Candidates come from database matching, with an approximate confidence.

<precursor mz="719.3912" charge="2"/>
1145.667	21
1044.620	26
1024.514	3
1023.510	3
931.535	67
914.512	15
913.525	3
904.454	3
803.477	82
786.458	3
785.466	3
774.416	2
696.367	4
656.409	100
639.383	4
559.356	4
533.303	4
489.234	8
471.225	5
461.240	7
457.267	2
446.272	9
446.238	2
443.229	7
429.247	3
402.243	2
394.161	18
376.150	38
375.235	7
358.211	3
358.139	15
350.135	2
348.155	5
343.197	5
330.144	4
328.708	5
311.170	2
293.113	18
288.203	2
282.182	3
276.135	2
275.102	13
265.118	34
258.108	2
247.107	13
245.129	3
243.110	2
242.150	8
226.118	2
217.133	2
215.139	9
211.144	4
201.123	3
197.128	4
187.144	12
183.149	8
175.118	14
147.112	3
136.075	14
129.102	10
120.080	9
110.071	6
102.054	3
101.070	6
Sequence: EYTLQFPLASIR (99%)
Molecular formula: C67H104N16O19; Precursor error: +1.0 ppm; Backbone bonds with an ion: 10 of 11; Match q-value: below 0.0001; Neutral mass: 1436.768 Da; Residues the ladder does not order: E1-Y2
What each peak is: 175.118 is y(1) | 288.203 is y(2) | 375.235 is y(3) | 446.272 is y(4) | 559.356 is y(5) | 656.409 is y(6) | 328.708 is y(6) 2+ | 803.477 is y(7) | 402.243 is y(7) 2+ | 931.535 is y(8) | 1044.620 is y(9) | 1145.667 is y(10) | 293.113 is b(2) | 394.161 is b(3) | 358.211 is y(3)-NH3 | 429.247 is y(4)-NH3 | 639.383 is y(6)-NH3 | 785.466 is y(7)-H2O | 786.458 is y(7)-NH3 | 913.525 is y(8)-H2O | 914.512 is y(8)-NH3 | 457.267 is y(8)-H2O 2+ | 275.102 is b(2)-H2O | 376.150 is b(3)-H2O | 489.234 is b(4)-H2O | 102.054 is a(1) | 265.118 is a(2) | 183.149 is int PL-CO | 187.144 is int TL-CO | 197.128 is int TL-H2O | 201.123 is int SI | 211.144 is int PL | 215.139 is int TL | 217.133 is int FP-CO | 242.150 is int LQ | 245.129 is int FP | 276.135 is int QF | 282.182 is int PLA | 343.197 is int TLQ | 101.070 is Q immonium | 120.080 is F immonium | 136.075 is Y immonium

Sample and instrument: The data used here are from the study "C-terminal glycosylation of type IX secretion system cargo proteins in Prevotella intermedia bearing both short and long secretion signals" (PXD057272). Source organism: Prevotella intermedia ATCC 25611 = DSM 20706. Sample details: strain: ATCC 25611; medium: brain-heart infusion and tryptic soy broth with hemin, vitamin K and cysteine; time: 24 h growth. Digestion was done with trypsin. The spectra were recorded on Orbitrap Fusion Lumos.